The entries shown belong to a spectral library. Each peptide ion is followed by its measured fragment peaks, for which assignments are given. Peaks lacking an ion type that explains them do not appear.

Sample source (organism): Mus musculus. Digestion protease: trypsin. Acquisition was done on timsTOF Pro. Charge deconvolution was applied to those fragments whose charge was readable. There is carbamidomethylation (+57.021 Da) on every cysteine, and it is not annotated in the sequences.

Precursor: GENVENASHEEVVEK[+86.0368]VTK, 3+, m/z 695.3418
	(400.187,2) (b4)
	(529.225,3) (b5)
	(534.229,1) (b10^2)
	(589.729,1) (b11-H2O^2)
	(633.317,2) (y16^3)
	(690.397,3) (y5)
	(714.297,1) (b7)
	(789.473,1) (y6)
	(842.914,5) (y14^2)
	(918.935,1) (b16^2)
	(1017.579,1) (y8)
	(1295.549,1) (b12)
	(1377.586,2) (b13-NH3)
	(1783.906,7) (y15)
	(1880.927,2) (y16-NH3)
	(1897.958,6) (y16)
	(1937.907,2) (b17)
	(2084.014,100) (p)
Conf.: fairly confident

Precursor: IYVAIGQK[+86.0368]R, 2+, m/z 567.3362
	(277.154,3) (b2)
	(299.171,4) (internal-IGQ)
	(358.220,12) (b3-H2O)
	(376.225,4) (b3)
	(389.252,4) (y2)
	(429.266,6) (y7^2)
	(447.256,16) (b4)
	(499.295,4) (y3-H2O)
	(542.328,10) (b5-H2O)
	(558.322,14) (p-H2O^2)
	(560.344,13) (b5)
	(574.330,74) (y4)
	(758.449,94) (y6)
	(840.507,1) (y7-NH3)
	(857.517,100) (y7)
	(1020.567,10) (y8)
Conf.: fairly confident

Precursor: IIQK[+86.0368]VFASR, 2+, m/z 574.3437
	(333.186,8) (y3)
	(452.255,9) (y7-H2O^2)
	(480.258,42) (y4)
	(569.361,10) (b4)
	(579.324,59) (y5)
	(668.428,9) (b5)
	(775.435,12) (y6-H2O)
	(793.457,100) (y6)
	(921.516,87) (y7)
	(1034.591,50) (y8)
Conf.: fairly confident